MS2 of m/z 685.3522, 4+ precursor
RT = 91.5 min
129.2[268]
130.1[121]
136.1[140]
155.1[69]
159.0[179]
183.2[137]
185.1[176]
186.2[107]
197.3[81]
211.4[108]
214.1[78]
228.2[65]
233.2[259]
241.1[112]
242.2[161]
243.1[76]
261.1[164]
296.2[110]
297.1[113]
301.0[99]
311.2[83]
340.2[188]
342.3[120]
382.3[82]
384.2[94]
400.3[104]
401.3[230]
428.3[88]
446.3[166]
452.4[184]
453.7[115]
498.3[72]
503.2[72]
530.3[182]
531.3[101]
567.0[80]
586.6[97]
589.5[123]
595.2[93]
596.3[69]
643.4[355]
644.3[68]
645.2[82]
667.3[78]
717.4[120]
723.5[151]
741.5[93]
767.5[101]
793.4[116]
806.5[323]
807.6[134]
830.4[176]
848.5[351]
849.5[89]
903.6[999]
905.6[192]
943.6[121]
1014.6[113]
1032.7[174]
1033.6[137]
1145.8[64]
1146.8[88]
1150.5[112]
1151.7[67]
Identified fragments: 848.5 y7; 498.3 b4; 903.6 b8; 452.4 b8(2+); 1032.7 b9; 1145.8 b10; 767.5 b13(2+); 214.1 y2-18; 830.4 y7-18; 1014.6 b9-18; 159.0 immonium W; 849.5 y7 M+1; 1033.6 b9 M+1
Matches:
  VIWVPGNHELWTTNKDPMQIFGR | 0.90
Modifications: none
Chemical formula: C126H188N34O33S
Backbone bonds with an ion: 6 of 22
Protein match: Metallophosphoesterase (MSMEI_2584, I7G0F5)
Taxon: Mycolicibacterium smegmatis
Order not fixed by the main ion series: V1-V4, P5-H8, W11-T13, N14-D16, P17-R23

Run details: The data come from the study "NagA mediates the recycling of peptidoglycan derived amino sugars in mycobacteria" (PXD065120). Species sampled: Mycolicibacterium smegmatis. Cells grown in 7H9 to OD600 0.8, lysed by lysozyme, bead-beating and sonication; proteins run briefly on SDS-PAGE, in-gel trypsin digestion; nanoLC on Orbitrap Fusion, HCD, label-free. Recorded for this sample: material: whole cells; medium: Middlebrook 7H9; time: mid-exponential phase (OD600 0.8); genotype: nagA deletion mutant. Digested with trypsin. Which instrument? Orbitrap Fusion. Low-resolution MS/MS; allow 0.5 m/z on fragment masses.